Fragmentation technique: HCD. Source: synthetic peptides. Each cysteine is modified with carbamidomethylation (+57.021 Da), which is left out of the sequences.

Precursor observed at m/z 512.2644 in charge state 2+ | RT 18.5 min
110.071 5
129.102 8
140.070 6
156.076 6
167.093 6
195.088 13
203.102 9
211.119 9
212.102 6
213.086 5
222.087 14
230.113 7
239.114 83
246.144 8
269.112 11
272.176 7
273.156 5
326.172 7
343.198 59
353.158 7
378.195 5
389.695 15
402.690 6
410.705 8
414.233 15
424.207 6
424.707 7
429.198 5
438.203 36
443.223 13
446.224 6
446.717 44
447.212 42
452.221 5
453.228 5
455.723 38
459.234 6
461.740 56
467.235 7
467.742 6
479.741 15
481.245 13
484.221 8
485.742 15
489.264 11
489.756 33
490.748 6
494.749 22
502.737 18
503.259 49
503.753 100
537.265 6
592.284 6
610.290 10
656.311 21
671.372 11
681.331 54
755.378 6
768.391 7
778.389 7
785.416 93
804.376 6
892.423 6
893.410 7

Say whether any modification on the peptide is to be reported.
Nope.

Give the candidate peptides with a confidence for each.
THNKEAPNL - high, 99%

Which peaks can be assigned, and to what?
110.071 = imm(H); 211.119 = a2; 212.102 = int. PN; 239.114 = b2; 246.144 = y2; 326.172 = y3-NH3; 343.198 = y3; 353.158 = b3; 389.695 = b7²⁺; 414.233 = y4; 438.203 = b8-NH3²⁺; 443.223 = int. NKEA; 446.717 = b8²⁺; 453.228 = y8-NH3²⁺; 461.740 = y8²⁺; 503.259 = p-H2O²⁺; 503.753 = p-NH3²⁺; 592.284 = b5-H2O; 610.290 = b5; 671.372 = y6; 681.331 = b6; 768.391 = y7-NH3; 778.389 = b7; 785.416 = y7; 892.423 = b8